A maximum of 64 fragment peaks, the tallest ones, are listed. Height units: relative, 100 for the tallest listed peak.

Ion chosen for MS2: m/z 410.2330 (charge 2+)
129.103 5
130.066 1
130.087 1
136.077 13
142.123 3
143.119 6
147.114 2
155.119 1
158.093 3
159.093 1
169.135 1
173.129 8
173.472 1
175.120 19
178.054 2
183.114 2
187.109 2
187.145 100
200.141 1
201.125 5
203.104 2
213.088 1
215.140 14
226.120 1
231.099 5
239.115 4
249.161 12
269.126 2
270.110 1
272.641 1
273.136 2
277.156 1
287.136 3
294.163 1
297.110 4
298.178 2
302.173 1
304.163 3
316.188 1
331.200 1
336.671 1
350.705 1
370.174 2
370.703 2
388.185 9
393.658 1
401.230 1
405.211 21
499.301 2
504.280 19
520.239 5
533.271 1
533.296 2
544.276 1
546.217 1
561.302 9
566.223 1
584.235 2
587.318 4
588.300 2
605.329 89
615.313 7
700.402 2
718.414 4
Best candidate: TLTVTER
How sure: secure
Lower-ranked matches: none
Molecular formula: C34H62N10O13
Calculated mass: 818.4498 Da
Matched intensity: 75%
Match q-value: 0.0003
Organism: Kuenenia stuttgartiensis
Observed mass: 818.451 Da
Identified fragments: 187.145 is a(2) | 605.329 is y(5) | 405.211 is y(3) | 175.120 is y(1) | 504.280 is y(4) | 215.140 is b(2) | 388.185 is y(3)-17 | 173.129 is TV-28 internal | 231.099 is TE internal | 201.125 is TV internal | 718.414 is y(6) | 587.318 is y(5)-18 | 287.136 is y(2)-17 | 158.093 is y(1)-17 | 304.163 is y(2) | 183.114 is TV-18 internal | 700.402 is y(6)-18 | 298.178 is b(3)-18 | 203.104 is TE-28 internal | 588.300 is y(5)-17 | 350.705 is y(6)-18(2+) | 316.188 is b(3) | 302.173 is TVT internal | 294.163 is y(5)-18(2+) | 401.230 is p-18(2+) | 213.088 is TE-18 internal

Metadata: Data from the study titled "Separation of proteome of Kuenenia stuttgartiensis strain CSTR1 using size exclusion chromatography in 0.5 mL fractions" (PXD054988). Organism of origin: Candidatus Kuenenia stuttgartensis. Sample conditions: run type: fraction series; strain: CSTR1; material: cell extract; extract: size exclusion fraction F3 (0.5 mL); fraction: F3. Cleavage enzyme: trypsin. The measurements used Orbitrap Fusion as the mass spectrometer and HCD for fragmentation.